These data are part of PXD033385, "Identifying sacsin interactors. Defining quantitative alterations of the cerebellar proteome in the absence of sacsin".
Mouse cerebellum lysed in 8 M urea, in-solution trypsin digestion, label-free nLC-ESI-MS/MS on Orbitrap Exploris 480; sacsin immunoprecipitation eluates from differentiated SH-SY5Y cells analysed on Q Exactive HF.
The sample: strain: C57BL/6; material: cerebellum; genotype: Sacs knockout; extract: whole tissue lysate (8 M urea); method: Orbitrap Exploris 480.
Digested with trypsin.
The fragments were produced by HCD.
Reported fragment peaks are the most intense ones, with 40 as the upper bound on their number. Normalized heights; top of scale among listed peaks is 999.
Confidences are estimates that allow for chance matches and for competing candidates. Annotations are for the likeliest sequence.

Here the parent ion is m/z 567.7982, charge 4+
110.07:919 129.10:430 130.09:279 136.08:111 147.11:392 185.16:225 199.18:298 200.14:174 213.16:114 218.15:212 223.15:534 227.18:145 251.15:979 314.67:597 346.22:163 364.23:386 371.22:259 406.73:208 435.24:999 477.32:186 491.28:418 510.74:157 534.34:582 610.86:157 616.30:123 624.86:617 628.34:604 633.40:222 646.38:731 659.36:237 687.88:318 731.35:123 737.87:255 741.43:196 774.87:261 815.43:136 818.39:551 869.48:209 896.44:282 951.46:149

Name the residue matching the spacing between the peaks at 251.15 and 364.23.
The gap is 113.08, which matches leucine or isoleucine (L/I), residue mass 113.08.

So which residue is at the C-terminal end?
Lysine, symbol K.

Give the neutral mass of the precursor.
First m/z − 1.00728, then × 4: 2267.164 Da.

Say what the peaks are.
147.11,y1 +K
218.15,y2 +A
491.28,y5 +SSV
628.34,y6 +H
314.67,y6^2+
741.43,y7 +I
371.22,y7^2+
406.73,y8^2+ +A
869.48,y9 +G
435.24,y9^2+
510.74,y10^2+ +C(+47.98)
731.35,y14^2+
774.87,y15^2+ +S
818.39,y16^2+ +S
896.44,y18^2+ +GV
251.15,b2 +HL
364.23,b3 +I
477.32,b4 +I
534.34,b5 +G
633.40,b6 +V
624.86,b12^2+
129.10,y1-H2O
130.09,y1-NH3
200.14,y2-H2O
346.22,b3-H2O
223.15,a2
199.18,LI-CO internal
227.18,LI internal
110.07,imm(H)

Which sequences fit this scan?
HLIIGVSSDRGLC(+47.98)GAIHSSVAK
Certainty: probable, 90%
Could also be: none close

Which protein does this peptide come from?
ATP synthase F(1) complex subunit gamma, mitochondrial (Atp5f1c, Q91VR2, Mus musculus), residues 91 to 112.